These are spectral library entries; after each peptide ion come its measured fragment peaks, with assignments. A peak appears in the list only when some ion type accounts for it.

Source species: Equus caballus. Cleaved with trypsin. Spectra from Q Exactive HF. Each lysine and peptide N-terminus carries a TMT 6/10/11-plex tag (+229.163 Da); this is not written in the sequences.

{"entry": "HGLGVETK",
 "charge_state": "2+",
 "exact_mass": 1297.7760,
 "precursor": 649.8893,
 "masses": [110.072,230.170,339.234,367.229,376.275,396.256,424.250,459.313,477.323,509.340,537.334,594.356,606.365,640.887,665.428,693.424,705.433,762.455,822.467,875.540,923.514,932.560],
 "heights": [4631,10000,931,1573,1691,205,1447,201,1171,338,750,551,891,175,298,391,380,1373,605,499,212,2222],
 "annotation": ["immonium H","intact tag","a1","b1","y1","a2","b2","y2-H2O","y2","a3","b3","b4","y3","prec-H2O++","a5","b5","y4","y5","b6","y6","b7","y7"]}
Posterior probability: 99%

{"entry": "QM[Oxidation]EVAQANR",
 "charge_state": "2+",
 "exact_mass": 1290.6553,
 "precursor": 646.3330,
 "masses": [112.087,158.092,175.119,230.170,272.135,289.161,330.233,343.172,358.228,360.198,441.265,488.257,559.294,570.308,614.335,634.306,658.362,669.377,733.373,740.413,769.394,787.405,804.411,868.472,870.441,932.471,939.507],
 "heights": [226,353,1230,1466,296,131,1002,218,704,177,162,109,250,648,10000,257,469,655,295,565,111,386,262,373,872,178,163],
 "annotation": ["immonium R-NH3","y1-NH3","y1","intact tag","y2-NH3","y2","a1","y3-NH3","b1","y3","b2-CH4SO","y4","y5","b3-CH4SO","prec-CH4SO++","b3","y6","b4-CH4SO","b4","b5-CH4SO","y7-H2O","y7","b5","b6-CH4SO","y8-CH4SO","b6","b7-CH4SO"]}
Posterior probability: 99%